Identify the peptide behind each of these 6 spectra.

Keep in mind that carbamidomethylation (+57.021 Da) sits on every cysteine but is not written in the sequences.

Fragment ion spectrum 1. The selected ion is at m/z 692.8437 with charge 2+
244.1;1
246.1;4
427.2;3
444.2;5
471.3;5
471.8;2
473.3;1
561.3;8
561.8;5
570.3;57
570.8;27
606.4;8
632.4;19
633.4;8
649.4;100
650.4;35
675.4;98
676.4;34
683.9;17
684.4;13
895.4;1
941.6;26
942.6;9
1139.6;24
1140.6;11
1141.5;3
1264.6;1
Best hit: MNPTPEELTQPK
Conf.: probable, 90%
Monoisotopic mass: 1383.6704 Da
Precursor neutral mass: 1383.673 Da
What each peak is: {"y(2)": 244.1, "y(4)": 473.3, "y(8)": 941.6, "y(8)^2+": 471.3, "y(10)": 1139.6, "y(10)^2+": 570.3, "b(2)": 246.1, "b(4)": 444.2, "b(10)": 1141.5, "y(10)-H2O^2+": 561.3, "b(4)-NH3": 427.2, "b(8)-NH3": 895.4, "precursor-H2O^2+": 683.9, "y(8) 13C": 942.6, "y(10) 13C": 1140.6}

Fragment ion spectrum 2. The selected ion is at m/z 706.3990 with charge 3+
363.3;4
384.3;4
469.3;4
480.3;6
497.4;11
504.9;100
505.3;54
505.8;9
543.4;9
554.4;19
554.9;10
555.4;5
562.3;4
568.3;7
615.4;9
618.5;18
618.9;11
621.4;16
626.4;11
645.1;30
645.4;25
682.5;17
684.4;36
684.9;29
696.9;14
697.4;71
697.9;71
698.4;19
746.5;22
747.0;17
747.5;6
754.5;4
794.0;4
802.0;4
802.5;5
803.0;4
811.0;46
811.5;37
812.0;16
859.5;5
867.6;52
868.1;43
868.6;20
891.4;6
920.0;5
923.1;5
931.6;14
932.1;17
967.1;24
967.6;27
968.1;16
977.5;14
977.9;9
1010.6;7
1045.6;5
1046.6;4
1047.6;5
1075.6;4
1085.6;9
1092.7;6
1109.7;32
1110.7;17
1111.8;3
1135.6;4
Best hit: ALAQLEQQQVPADRLAPLR
Conf.: confident, 99%
Monoisotopic mass: 2116.1753 Da
Precursor neutral mass: 2116.175 Da
What each peak is: {"y(6)^2+": 363.3, "y(9)^2+": 504.9, "y(10)^2+": 554.4, "y(11)^2+": 618.5, "y(12)^2+": 682.5, "y(13)^2+": 746.5, "y(14)^2+": 811.0, "y(15)^2+": 867.6, "y(16)^2+": 931.6, "y(16)^3+": 621.4, "y(17)^2+": 967.1, "y(17)^3+": 645.1, "b(4)": 384.3, "b(5)": 497.4, "b(6)": 626.4, "b(7)": 754.5, "b(9)": 1010.6, "b(10)": 1109.7, "b(13)^2+": 696.9, "y(14)-H2O^2+": 802.0, "b(5)-NH3": 480.3, "a(5)": 469.3, "b(10) 13C": 1110.7}

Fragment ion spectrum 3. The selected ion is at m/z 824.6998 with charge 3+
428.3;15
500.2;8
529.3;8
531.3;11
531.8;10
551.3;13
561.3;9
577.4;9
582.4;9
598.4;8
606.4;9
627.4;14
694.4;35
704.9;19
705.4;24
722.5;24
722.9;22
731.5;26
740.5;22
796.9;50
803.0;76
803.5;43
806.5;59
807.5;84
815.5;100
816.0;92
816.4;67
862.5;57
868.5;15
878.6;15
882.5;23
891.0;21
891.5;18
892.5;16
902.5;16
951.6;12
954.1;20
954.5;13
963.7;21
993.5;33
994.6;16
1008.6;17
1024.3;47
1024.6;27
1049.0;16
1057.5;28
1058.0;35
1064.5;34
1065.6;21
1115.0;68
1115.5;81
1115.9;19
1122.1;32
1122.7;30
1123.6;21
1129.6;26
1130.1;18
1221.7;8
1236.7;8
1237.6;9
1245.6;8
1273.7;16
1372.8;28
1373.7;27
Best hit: AADRDMATGLENYAMGLDSMDPK
Conf.: probable, 90%
Monoisotopic mass: 2471.0767 Da
Precursor neutral mass: 2471.078 Da
What each peak is: {"y(5)": 577.4, "y(8)": 862.5, "y(9)": 993.5, "y(10)": 1064.5, "b(5)": 529.3, "b(7)": 731.5, "b(12)": 1245.6, "b(13)^2+": 704.9, "b(14)^2+": 740.5, "b(17)^2+": 891.0, "b(20)^2+": 1057.5, "b(21)^2+": 1115.0, "b(15)-H2O^2+": 796.9, "y(9) 13C": 994.6, "y(10) 13C": 1065.6}

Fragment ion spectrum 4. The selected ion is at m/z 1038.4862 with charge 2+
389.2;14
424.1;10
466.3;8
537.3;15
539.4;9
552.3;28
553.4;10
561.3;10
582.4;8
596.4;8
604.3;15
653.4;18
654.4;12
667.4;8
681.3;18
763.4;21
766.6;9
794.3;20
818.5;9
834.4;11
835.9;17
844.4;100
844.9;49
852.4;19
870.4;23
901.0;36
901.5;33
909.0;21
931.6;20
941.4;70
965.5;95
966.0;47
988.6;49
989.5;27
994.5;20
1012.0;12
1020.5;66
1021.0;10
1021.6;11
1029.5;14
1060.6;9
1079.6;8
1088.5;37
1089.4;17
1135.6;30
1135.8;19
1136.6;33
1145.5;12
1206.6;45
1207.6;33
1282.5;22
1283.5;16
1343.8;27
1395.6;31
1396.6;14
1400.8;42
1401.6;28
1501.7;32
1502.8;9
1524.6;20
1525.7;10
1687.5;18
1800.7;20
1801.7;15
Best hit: STAEGETGHAFGHLEYLEK
Conf.: confident, 99%
Monoisotopic mass: 2074.9596 Da
Precursor neutral mass: 2074.958 Da
What each peak is: {"y(4)": 552.3, "y(5)": 681.3, "y(6)": 794.3, "y(7)": 931.6, "y(8)": 988.6, "y(9)": 1135.6, "y(10)": 1206.6, "y(11)": 1343.8, "y(12)": 1400.8, "y(13)": 1501.7, "y(16)^2+": 909.0, "b(9)": 870.4, "b(10)": 941.4, "b(11)": 1088.5, "b(12)": 1145.5, "b(13)": 1282.5, "b(14)": 1395.6, "b(15)": 1524.6, "b(17)": 1800.7, "b(17)^2+": 901.0, "b(18)^2+": 965.5, "b(9)-H2O": 852.4, "b(4) or y(3)": 389.2, "y(15)^2+ or b(16)^2+": 844.4, "precursor-H2O^2+": 1029.5, "y(4) 13C": 553.4, "y(8) 13C": 989.5, "b(11) 13C": 1089.4, "y(10) 13C": 1207.6, "b(13) 13C": 1283.5, "b(14) 13C": 1396.6, "y(12) 13C": 1401.6, "y(13) 13C": 1502.8, "b(15) 13C": 1525.7, "b(17) 13C": 1801.7}

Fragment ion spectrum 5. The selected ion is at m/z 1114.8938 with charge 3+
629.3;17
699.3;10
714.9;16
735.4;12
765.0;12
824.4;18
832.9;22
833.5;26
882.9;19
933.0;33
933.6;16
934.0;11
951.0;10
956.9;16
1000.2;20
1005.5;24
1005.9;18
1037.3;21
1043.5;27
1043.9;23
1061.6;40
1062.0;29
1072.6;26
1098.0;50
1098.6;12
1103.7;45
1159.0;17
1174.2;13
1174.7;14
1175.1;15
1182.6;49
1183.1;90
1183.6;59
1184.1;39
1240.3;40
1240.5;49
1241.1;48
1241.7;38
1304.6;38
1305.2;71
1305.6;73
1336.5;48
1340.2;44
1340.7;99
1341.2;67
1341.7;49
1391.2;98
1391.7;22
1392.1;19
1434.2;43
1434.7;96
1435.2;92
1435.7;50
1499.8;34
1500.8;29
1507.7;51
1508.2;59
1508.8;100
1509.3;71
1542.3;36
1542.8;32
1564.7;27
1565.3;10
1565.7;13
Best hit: SQIFSTAEDNQSAVTVHVLQGERELARDNK
Conf.: probable, 90%
Monoisotopic mass: 3341.6600 Da
Precursor neutral mass: 3341.660 Da
What each peak is: {"y(12)^2+": 714.9, "y(14)^2+": 832.9, "y(15)^2+": 882.9, "y(16)^2+": 933.0, "y(19)^2+": 1061.6, "y(21)^2+": 1182.6, "y(22)^2+": 1240.3, "y(23)^2+": 1304.6, "y(24)^2+": 1340.2, "y(25)^2+": 1391.2, "y(26)^2+": 1434.7, "y(27)^2+": 1508.2, "y(28)^2+": 1564.7, "y(28)^3+": 1043.5, "b(7)": 735.4, "y(6)-NH3": 699.3, "b(19)-H2O^2+ or y(27)^3+": 1005.5}

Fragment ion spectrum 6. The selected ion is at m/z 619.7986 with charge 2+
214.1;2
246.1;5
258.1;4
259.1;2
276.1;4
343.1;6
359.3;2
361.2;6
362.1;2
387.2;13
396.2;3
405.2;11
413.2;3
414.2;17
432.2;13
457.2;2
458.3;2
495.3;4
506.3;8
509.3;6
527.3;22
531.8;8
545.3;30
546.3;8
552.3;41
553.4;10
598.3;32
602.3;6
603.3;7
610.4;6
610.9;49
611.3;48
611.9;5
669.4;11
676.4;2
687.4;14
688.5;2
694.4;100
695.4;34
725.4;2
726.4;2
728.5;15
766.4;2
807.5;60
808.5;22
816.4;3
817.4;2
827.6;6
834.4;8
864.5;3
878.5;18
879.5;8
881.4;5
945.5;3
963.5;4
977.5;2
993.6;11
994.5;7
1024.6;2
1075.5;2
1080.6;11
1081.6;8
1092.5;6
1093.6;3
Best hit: TGSDALAAFEEK
Conf.: confident, 99%
Monoisotopic mass: 1237.5826 Da
Precursor neutral mass: 1237.583 Da
What each peak is: {"y(2)": 276.1, "y(3)": 405.2, "y(4)": 552.3, "y(6)": 694.4, "y(7)": 807.5, "y(8)": 878.5, "y(9)": 993.6, "y(10)": 1080.6, "b(3)": 246.1, "b(4)": 361.2, "b(5)": 432.2, "b(6)": 545.3, "b(8)": 687.4, "b(9)": 834.4, "b(10)": 963.5, "b(11)": 1092.5, "y(3)-H2O": 387.2, "y(6)-H2O": 676.4, "y(10)-H2O^2+": 531.8, "b(4)-H2O": 343.1, "b(5)-H2O": 414.2, "b(6)-H2O": 527.3, "b(7)-H2O": 598.3, "b(8)-H2O": 669.4, "b(9)-H2O": 816.4, "b(10)-H2O": 945.5, "precursor-H2O^2+": 610.9, "b(4) 13C": 362.1, "b(6) 13C": 546.3, "y(4) 13C": 553.4, "b(8) 13C": 688.5, "y(6) 13C": 695.4, "y(7) 13C": 808.5, "y(8) 13C": 879.5, "y(9) 13C": 994.5, "y(10) 13C": 1081.6, "b(11) 13C": 1093.6}

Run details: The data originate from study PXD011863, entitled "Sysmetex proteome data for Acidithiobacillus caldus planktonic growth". Sampled organism(s): Acidithiobacillus caldus. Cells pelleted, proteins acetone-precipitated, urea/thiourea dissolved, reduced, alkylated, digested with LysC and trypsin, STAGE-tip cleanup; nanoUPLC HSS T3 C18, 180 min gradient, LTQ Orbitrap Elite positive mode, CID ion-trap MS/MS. The enzyme used for digestion was trypsin. Which instrument? LTQ Orbitrap Elite. MS2 resolution: low (0.5 m/z tolerance).